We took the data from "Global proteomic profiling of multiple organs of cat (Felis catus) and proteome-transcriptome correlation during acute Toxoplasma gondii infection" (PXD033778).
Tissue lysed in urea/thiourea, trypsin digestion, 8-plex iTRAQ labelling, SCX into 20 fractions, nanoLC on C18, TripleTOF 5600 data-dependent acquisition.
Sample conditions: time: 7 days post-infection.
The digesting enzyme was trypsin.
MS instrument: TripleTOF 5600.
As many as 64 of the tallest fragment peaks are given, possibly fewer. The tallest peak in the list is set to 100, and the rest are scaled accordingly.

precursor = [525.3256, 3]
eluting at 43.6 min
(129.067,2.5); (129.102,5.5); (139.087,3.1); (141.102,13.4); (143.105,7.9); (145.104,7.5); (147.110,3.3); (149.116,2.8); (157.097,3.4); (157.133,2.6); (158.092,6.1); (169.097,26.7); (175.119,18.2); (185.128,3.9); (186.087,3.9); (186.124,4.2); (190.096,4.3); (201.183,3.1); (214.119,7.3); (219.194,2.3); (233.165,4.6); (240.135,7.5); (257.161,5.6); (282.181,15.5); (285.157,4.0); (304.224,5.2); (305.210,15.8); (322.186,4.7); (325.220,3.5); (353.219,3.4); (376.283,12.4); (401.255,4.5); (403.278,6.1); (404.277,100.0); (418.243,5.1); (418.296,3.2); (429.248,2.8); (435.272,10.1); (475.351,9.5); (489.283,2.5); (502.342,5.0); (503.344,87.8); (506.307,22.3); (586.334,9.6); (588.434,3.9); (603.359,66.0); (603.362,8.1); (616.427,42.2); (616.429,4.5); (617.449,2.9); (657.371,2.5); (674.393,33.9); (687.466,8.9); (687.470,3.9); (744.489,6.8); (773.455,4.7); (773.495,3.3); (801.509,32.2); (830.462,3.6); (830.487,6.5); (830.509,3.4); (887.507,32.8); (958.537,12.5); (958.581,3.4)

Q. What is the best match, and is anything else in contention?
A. (itraq8)-VVLAGGVAPALFR (almost certain, 99%)

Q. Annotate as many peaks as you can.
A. 175.119 y1 +R | 322.186 y2 +F | 435.272 y3 +L | 506.307 y4 +A | 603.362 y5 +P | 674.393 y6 +A | 773.455 y7 +V | 830.487 y8 +G | 887.507 y9 +G | 958.537 y10 +A | 404.277 b1 +(itraq8)-V | 503.344 b2 +V | 616.429 b3 +L | 687.470 b4 +A | 744.489 b5 +G | 801.509 b6 +G | 158.092 y1-17 | 418.243 y3-17 | 489.283 y4-17 | 586.334 y5-17 | 657.371 y6-17 | 376.283 a1 | 475.351 a2 | 588.434 a3 | 129.067 internal AG | 129.102 internal GV-28 | 141.102 internal AP-28 | 157.097 internal GV | 157.133 internal LA-28 | 169.097 internal AP | 185.128 internal LA | 186.087 internal AGG | 214.119 internal GGV | 240.135 internal APA | 282.181 internal PAL | 353.219 internal APAL | 429.248 internal PALF | 305.210 tag ion

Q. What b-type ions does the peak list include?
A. b1, b2, b3, b4, b5 and b6.